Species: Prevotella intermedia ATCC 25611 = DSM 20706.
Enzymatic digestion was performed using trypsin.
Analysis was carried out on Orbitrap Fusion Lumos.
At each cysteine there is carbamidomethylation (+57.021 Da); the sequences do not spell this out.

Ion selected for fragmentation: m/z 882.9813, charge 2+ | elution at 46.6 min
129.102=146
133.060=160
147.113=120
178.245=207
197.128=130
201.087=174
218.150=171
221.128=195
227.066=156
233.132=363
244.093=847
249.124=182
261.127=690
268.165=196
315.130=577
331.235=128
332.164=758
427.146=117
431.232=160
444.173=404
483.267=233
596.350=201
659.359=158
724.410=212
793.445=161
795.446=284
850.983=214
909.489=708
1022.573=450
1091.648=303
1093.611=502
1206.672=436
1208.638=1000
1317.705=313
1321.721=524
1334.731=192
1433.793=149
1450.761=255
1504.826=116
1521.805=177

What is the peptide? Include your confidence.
{"M(ox)LAVQN(deam)GKLSIFDIAK": 0.99}

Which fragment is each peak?
129.102: y1-H2O, 147.113: y1, 197.128: b2-CH4SO, 218.150: y2, 233.132: a2, 261.127: b2, 268.165: b3-CH4SO, 331.235: y3, 332.164: b3, 431.232: b4, 659.359: y12-NH3²⁺, 793.445: y7, 850.983: precursor-CH4SO²⁺, 1091.648: y10, 1206.672: y11, 1317.705: y12-NH3, 1334.731: y12, 1433.793: y13, 1504.826: y14

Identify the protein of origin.
Lipocalin-like domain-containing protein (CLI71_10665, A0A2A6EDI5), residues 44 to 59 (shared; other genes: 1).

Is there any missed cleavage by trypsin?
Count: 1. Location: after K8.

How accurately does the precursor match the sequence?
Error in ppm: -0.6 (calculated m/z 882.9819).

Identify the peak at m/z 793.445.
m/z 793.445 = y7; the last 7 residues (SIFDIAK), charge 1+.